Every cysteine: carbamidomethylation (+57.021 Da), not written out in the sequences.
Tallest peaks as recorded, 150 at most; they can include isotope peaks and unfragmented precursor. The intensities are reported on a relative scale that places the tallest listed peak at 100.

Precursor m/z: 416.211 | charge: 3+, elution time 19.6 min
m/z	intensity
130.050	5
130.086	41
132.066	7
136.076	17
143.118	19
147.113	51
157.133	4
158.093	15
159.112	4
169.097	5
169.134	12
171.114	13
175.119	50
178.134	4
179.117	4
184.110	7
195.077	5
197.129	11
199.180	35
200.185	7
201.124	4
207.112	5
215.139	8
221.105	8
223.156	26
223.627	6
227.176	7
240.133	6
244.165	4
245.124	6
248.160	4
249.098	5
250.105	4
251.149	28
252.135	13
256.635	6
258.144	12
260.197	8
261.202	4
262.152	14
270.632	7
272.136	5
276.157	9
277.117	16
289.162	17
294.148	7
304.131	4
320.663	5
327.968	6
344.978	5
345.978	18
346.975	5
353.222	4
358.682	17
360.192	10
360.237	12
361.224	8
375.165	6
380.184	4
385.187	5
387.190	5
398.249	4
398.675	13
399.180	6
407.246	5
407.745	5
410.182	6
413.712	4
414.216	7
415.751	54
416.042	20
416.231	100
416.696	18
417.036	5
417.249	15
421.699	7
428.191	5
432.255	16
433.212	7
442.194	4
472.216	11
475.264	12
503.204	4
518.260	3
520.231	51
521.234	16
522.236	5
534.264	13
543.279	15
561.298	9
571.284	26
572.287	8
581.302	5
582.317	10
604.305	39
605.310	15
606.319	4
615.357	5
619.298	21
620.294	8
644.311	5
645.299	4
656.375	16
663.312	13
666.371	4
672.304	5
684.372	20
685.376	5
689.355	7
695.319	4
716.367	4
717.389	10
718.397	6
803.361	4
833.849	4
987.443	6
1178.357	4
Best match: EKYHGAEAVSR - 99%
Modifications: none
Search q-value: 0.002
Measured neutral mass: 1245.611 Da
Assignments: 136.076 imm. Y, 158.093 y1-NH3, 175.119 y1, 240.133 b2-H2O, 245.124 y2-NH3, 258.144 b2, 262.152 y2, 270.632 b4-H2O++, 361.224 y3, 413.712 y8++, 432.255 y4, 561.298 y5, 689.355 y7

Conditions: The biological material was derived from Bombyx mori. Recorded for this sample: material: whole animal; time: egg, freshly laid (white); stage: egg. The protease used was trypsin. Mass spectrometer Orbitrap Exploris 480, fragmentation HCD.